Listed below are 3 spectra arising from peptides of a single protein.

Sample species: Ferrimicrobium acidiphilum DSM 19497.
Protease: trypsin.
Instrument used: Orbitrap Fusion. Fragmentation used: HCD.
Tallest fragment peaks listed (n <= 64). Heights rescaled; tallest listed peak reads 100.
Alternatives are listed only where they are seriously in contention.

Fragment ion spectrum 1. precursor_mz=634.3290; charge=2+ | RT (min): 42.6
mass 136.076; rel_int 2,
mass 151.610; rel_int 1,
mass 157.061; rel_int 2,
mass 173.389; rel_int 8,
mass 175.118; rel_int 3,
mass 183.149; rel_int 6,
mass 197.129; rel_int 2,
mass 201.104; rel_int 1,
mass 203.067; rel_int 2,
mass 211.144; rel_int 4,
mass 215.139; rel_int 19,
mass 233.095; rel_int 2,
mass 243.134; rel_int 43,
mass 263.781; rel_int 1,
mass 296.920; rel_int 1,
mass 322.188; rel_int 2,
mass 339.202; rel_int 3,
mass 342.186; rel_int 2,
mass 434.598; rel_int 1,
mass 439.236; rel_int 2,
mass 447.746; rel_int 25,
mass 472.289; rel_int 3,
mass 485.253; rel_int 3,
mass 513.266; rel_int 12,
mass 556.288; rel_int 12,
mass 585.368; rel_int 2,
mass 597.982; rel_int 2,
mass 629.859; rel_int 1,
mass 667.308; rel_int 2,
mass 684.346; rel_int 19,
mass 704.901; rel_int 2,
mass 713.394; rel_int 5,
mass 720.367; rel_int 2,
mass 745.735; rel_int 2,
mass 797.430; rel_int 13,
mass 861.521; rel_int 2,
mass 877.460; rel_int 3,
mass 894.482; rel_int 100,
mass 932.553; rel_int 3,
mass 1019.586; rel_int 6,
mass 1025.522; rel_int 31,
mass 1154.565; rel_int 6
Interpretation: LEMPLQAYFR
Confidence in the match: high, 99%
Peaks accounted for:
mass 136.076; rel_int 2; ann imm. Y,
mass 151.610; rel_int 1; ann unknown,
mass 157.061; rel_int 2; ann unknown,
mass 173.389; rel_int 8; ann unknown,
mass 175.118; rel_int 3; ann y1,
mass 183.149; rel_int 6; ann internal PL-CO,
mass 197.129; rel_int 2; ann unknown,
mass 201.104; rel_int 1; ann unknown,
mass 203.067; rel_int 2; ann unknown,
mass 211.144; rel_int 4; ann internal PL,
mass 215.139; rel_int 19; ann a2,
mass 233.095; rel_int 2; ann unknown,
mass 243.134; rel_int 43; ann b2,
mass 263.781; rel_int 1; ann unknown,
mass 296.920; rel_int 1; ann unknown,
mass 322.188; rel_int 2; ann y2,
mass 339.202; rel_int 3; ann internal PLQ,
mass 342.186; rel_int 2; ann internal MPL,
mass 434.598; rel_int 1; ann unknown,
mass 439.236; rel_int 2; ann y7-NH3²⁺,
mass 447.746; rel_int 25; ann y7²⁺,
mass 472.289; rel_int 3; ann unknown,
mass 485.253; rel_int 3; ann y3,
mass 513.266; rel_int 12; ann y8²⁺,
mass 556.288; rel_int 12; ann y4,
mass 585.368; rel_int 2; ann unknown,
mass 597.982; rel_int 2; ann unknown,
mass 629.859; rel_int 1; ann unknown,
mass 667.308; rel_int 2; ann unknown,
mass 684.346; rel_int 19; ann y5,
mass 704.901; rel_int 2; ann unknown,
mass 713.394; rel_int 5; ann unknown,
mass 720.367; rel_int 2; ann internal PLQAYF,
mass 745.735; rel_int 2; ann unknown,
mass 797.430; rel_int 13; ann y6,
mass 861.521; rel_int 2; ann unknown,
mass 877.460; rel_int 3; ann y7-NH3,
mass 894.482; rel_int 100; ann y7,
mass 932.553; rel_int 3; ann unknown,
mass 1019.586; rel_int 6; ann unknown,
mass 1025.522; rel_int 31; ann y8,
mass 1154.565; rel_int 6; ann y9
Further peaks fit a co-eluting peptide: SDVTMVLHLDPATHSAYLLSLPR (4+), giving b2 = 203.067; y4 = 472.289; y5 = 585.368; y7 = 861.521; y8 = 932.553; y9 = 1019.586

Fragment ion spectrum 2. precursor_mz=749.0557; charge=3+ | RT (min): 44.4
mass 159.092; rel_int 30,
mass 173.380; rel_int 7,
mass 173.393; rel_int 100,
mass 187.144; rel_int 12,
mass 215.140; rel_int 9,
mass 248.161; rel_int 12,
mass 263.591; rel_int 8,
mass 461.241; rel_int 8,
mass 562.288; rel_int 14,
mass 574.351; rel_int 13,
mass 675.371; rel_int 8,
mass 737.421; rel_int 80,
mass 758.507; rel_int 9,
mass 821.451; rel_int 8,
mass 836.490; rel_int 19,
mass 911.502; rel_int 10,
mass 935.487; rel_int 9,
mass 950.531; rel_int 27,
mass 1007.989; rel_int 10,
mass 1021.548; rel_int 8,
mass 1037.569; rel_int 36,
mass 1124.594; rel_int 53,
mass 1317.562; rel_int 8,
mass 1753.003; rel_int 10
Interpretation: ITYTTIQNWSSNVYNLVTK
Confidence in the match: high, 99%
Peaks accounted for:
mass 159.092; rel_int 30; ann imm. W,
mass 173.380; rel_int 7; ann unknown,
mass 173.393; rel_int 100; ann unknown,
mass 187.144; rel_int 12; ann a2,
mass 215.140; rel_int 9; ann b2,
mass 248.161; rel_int 12; ann y2,
mass 263.591; rel_int 8; ann unknown,
mass 461.241; rel_int 8; ann b4-H2O,
mass 562.288; rel_int 14; ann b5-H2O,
mass 574.351; rel_int 13; ann y5,
mass 675.371; rel_int 8; ann b6-H2O,
mass 737.421; rel_int 80; ann y6,
mass 758.507; rel_int 9; ann unknown,
mass 821.451; rel_int 8; ann b7,
mass 836.490; rel_int 19; ann y7,
mass 911.502; rel_int 10; ann unknown,
mass 935.487; rel_int 9; ann b8,
mass 950.531; rel_int 27; ann y8,
mass 1007.989; rel_int 10; ann unknown,
mass 1021.548; rel_int 8; ann unknown,
mass 1037.569; rel_int 36; ann y9,
mass 1124.594; rel_int 53; ann y10,
mass 1317.562; rel_int 8; ann unknown,
mass 1753.003; rel_int 10; ann unknown

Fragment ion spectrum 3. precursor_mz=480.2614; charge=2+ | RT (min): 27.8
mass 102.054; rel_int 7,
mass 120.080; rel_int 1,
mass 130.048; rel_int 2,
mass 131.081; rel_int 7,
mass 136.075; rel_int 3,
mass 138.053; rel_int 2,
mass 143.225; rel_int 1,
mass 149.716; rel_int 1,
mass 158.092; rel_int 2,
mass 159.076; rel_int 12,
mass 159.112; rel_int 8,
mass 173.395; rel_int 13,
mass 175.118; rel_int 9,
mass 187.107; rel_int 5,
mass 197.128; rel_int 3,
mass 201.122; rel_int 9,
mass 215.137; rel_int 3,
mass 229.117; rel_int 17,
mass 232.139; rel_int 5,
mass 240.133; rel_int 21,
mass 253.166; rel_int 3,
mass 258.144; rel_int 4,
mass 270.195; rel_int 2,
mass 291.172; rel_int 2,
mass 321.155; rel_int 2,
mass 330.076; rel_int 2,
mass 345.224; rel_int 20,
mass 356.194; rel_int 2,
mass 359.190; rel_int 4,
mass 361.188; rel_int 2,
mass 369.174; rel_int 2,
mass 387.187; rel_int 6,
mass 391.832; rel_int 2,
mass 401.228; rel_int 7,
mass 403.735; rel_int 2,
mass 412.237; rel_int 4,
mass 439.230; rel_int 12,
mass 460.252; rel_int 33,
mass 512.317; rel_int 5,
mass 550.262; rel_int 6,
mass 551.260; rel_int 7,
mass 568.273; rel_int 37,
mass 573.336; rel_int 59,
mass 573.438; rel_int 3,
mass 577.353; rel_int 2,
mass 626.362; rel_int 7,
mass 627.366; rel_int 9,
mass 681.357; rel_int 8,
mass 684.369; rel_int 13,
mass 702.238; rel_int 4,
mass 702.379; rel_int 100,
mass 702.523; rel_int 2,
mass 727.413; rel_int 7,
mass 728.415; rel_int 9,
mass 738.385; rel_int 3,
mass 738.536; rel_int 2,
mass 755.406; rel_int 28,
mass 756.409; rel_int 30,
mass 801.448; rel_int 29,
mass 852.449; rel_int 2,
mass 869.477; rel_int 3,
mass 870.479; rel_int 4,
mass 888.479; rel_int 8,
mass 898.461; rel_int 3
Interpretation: ASVELDLGR
Confidence in the match: high, 99%
Peaks accounted for:
mass 102.054; rel_int 7; ann imm. E,
mass 120.080; rel_int 1; ann unknown,
mass 130.048; rel_int 2; ann unknown,
mass 131.081; rel_int 7; ann a2,
mass 136.075; rel_int 3; ann unknown,
mass 138.053; rel_int 2; ann unknown,
mass 143.225; rel_int 1; ann unknown,
mass 149.716; rel_int 1; ann unknown,
mass 158.092; rel_int 2; ann y1-NH3,
mass 159.076; rel_int 12; ann b2,
mass 159.112; rel_int 8; ann internal SV-CO,
mass 173.395; rel_int 13; ann unknown,
mass 175.118; rel_int 9; ann y1,
mass 187.107; rel_int 5; ann internal SV,
mass 197.128; rel_int 3; ann unknown,
mass 201.122; rel_int 9; ann internal VE-CO,
mass 215.137; rel_int 3; ann unknown,
mass 229.117; rel_int 17; ann internal VE,
mass 232.139; rel_int 5; ann y2,
mass 240.133; rel_int 21; ann b3-H2O,
mass 253.166; rel_int 3; ann unknown,
mass 258.144; rel_int 4; ann b3,
mass 270.195; rel_int 2; ann unknown,
mass 291.172; rel_int 2; ann unknown,
mass 321.155; rel_int 2; ann unknown,
mass 330.076; rel_int 2; ann unknown,
mass 345.224; rel_int 20; ann y3,
mass 356.194; rel_int 2; ann unknown,
mass 359.190; rel_int 4; ann a4,
mass 361.188; rel_int 2; ann unknown,
mass 369.174; rel_int 2; ann b4-H2O,
mass 387.187; rel_int 6; ann b4,
mass 391.832; rel_int 2; ann unknown,
mass 401.228; rel_int 7; ann y7²⁺,
mass 403.735; rel_int 2; ann unknown,
mass 412.237; rel_int 4; ann unknown,
mass 439.230; rel_int 12; ann unknown,
mass 460.252; rel_int 33; ann y4,
mass 512.317; rel_int 5; ann unknown,
mass 550.262; rel_int 6; ann unknown,
mass 551.260; rel_int 7; ann unknown,
mass 568.273; rel_int 37; ann unknown,
mass 573.336; rel_int 59; ann y5,
mass 573.438; rel_int 3; ann unknown,
mass 577.353; rel_int 2; ann unknown,
mass 626.362; rel_int 7; ann unknown,
mass 627.366; rel_int 9; ann unknown,
mass 681.357; rel_int 8; ann unknown,
mass 684.369; rel_int 13; ann y6-H2O,
mass 702.238; rel_int 4; ann unknown,
mass 702.379; rel_int 100; ann y6,
mass 702.523; rel_int 2; ann unknown,
mass 727.413; rel_int 7; ann unknown,
mass 728.415; rel_int 9; ann unknown,
mass 738.385; rel_int 3; ann unknown,
mass 738.536; rel_int 2; ann unknown,
mass 755.406; rel_int 28; ann unknown,
mass 756.409; rel_int 30; ann unknown,
mass 801.448; rel_int 29; ann y7,
mass 852.449; rel_int 2; ann unknown,
mass 869.477; rel_int 3; ann unknown,
mass 870.479; rel_int 4; ann y8-H2O,
mass 888.479; rel_int 8; ann y8,
mass 898.461; rel_int 3; ann unknown

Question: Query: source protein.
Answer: FeS cluster assembly protein SufB (sufB, A0A0D8FY05).

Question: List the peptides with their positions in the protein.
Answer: ASVELDLGR (2-10), LEMPLQAYFR (195-204), ITYTTIQNWSSNVYNLVTK (257-275).

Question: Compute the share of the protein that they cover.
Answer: They cover 38 of 466 residues (8%).